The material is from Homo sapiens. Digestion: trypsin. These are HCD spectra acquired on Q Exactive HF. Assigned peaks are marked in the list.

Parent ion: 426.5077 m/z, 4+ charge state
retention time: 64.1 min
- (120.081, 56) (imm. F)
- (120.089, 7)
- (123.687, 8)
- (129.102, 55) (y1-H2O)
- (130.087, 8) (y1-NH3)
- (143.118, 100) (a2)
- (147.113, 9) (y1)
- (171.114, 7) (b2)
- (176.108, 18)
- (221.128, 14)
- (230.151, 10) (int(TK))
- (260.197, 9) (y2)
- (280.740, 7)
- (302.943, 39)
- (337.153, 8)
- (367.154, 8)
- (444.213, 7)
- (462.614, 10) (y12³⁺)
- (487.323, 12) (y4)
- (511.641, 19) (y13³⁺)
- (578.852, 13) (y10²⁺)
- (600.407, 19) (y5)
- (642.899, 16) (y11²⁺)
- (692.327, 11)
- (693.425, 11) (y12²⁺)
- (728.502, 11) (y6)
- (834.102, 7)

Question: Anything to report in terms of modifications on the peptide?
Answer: No, none.

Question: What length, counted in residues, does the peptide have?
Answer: 15 residues long.

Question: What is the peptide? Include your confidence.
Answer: GIFTKEDALKLVQLK
Estimated confidence: secure, 99%

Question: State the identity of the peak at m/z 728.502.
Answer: m/z 728.502 corresponds to y6, i.e. the last 6 residues (KLVQLK), charge 1+.

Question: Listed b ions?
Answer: b2.